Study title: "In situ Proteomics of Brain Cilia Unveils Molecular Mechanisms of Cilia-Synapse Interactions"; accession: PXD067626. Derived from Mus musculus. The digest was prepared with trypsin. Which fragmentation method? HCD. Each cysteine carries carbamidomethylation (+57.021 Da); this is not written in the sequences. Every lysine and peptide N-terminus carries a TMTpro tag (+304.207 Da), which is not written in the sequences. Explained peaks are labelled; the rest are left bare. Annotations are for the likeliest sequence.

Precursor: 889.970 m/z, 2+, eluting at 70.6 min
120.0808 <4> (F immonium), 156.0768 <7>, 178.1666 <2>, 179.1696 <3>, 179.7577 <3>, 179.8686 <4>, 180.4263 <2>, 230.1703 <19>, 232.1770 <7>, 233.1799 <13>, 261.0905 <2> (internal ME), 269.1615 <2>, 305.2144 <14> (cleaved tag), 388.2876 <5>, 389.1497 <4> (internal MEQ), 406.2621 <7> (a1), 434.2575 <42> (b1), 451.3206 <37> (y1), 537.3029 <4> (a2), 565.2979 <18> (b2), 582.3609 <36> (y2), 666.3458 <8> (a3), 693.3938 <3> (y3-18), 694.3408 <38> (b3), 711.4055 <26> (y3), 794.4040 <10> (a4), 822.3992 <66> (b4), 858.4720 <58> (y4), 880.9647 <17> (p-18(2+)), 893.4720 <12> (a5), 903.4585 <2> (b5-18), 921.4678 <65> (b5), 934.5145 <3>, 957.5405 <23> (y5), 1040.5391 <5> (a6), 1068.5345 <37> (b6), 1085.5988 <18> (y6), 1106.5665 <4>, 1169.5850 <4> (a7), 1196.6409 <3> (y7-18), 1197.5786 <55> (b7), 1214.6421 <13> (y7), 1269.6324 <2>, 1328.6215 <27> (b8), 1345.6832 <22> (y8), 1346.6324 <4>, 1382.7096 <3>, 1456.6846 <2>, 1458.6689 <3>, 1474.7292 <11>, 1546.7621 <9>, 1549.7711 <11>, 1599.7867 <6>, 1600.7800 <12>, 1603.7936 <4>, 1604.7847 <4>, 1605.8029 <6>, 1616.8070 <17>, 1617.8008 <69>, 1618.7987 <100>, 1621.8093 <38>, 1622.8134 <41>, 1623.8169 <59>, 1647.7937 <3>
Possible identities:
1. EMEQVFEMK | secure
Modifications: only the fixed ones
Elemental formula: C66[13C]14H129N13[15N]4O23S2
Monoisotopic mass: 1777.9240 Da
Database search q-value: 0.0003
Species: Mus musculus